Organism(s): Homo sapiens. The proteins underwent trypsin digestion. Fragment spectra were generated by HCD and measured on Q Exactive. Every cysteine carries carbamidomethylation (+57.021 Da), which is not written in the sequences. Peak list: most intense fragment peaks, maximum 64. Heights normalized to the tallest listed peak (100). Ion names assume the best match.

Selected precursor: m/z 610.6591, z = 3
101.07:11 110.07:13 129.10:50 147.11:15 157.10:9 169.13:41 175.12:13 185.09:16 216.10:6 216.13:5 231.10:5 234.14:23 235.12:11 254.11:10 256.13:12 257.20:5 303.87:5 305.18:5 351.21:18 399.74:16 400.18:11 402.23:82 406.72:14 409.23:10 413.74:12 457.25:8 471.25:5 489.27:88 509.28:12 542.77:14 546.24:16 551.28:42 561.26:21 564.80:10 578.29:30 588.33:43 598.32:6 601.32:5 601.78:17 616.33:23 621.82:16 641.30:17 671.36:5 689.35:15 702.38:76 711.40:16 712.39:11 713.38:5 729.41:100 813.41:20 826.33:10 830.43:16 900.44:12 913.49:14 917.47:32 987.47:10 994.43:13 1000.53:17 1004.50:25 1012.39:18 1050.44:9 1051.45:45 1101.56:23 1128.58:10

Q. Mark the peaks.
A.
| m/z | ion |
|---|---|
| 147.11 | y1 |
| 234.14 | y2 |
| 305.18 | y3 |
| 402.23 | y4 |
| 489.27 | y5 |
| 588.33 | y6 |
| 702.38 | y7 |
| 830.43 | y8 |
| 917.47 | y9 |
| 1004.50 | y10 |
| 1101.56 | y11 |
| 551.28 | y11++ |
| 257.20 | b2 |
| 129.10 | b2++ |
| 616.33 | b5 |
| 729.41 | b6 |
| 413.74 | b7++ |
| 913.49 | b8 |
| 457.25 | b8++ |
| 1000.53 | b9 |
| 1128.58 | b10 |
| 564.80 | b10++ |
| 621.82 | b11++ |
| 671.36 | b12++ |
| 216.13 | y2-H2O |
| 471.25 | y5-H2O |
| 813.41 | y8-NH3 |
| 406.72 | y8-H2O++ |
| 900.44 | y9-NH3 |
| 987.47 | y10-NH3 |
| 542.77 | y11-NH3++ |
| 598.32 | b5-H2O |
| 711.40 | b6-H2O |
| 712.39 | b6-NH3 |
| 157.10 | int. PS-CO |
| 185.09 | int. PS |
| 216.10 | int. SQ |
| 231.10 | int. ET |
| 256.13 | int. SPA |
| 400.18 | int. PSSQ |
| 101.07 | immonium Q |

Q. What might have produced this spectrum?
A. KKETELPSSQNVSPASK
Confidence in the match: firm, 99%
Runners-up: -